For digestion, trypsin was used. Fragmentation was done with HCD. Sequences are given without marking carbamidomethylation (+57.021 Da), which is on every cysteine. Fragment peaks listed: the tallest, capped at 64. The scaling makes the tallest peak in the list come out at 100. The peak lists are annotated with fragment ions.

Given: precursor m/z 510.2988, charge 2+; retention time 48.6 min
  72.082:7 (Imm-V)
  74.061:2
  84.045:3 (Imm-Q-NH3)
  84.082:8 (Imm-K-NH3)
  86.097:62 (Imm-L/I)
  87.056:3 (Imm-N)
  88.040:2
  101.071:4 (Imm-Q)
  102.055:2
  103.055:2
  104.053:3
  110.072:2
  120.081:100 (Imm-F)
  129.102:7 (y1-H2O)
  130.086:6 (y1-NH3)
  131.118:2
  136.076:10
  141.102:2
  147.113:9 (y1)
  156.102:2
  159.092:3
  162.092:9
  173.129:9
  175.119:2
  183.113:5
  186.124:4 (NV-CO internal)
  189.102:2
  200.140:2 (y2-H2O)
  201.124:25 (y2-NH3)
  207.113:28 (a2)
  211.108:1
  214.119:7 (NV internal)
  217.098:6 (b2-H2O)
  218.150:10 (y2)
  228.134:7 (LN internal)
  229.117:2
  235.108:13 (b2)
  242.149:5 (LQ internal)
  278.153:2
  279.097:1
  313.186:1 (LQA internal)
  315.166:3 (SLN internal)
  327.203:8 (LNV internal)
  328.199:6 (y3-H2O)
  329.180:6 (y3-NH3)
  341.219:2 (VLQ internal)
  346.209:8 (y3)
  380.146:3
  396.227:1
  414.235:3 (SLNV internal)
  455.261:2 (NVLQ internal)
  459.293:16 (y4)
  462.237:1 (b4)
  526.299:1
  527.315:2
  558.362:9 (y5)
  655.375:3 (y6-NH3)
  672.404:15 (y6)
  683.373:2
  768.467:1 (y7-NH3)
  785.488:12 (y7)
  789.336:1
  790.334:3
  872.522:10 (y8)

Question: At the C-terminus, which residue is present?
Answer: Lysine [K].

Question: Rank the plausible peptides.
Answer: FSLNVLQAK (prob. 0.99)

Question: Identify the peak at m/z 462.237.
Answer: m/z 462.237 = b4; the first 4 residues (FSLN), charge 1+.

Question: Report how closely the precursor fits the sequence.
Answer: Theoretical m/z = 510.2978, thus error = +1.9 ppm.

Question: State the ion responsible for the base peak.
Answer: m/z 120.081 corresponds to Imm-F, i.e. the immonium ion of phenylalanine.

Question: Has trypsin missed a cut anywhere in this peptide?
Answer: Zero.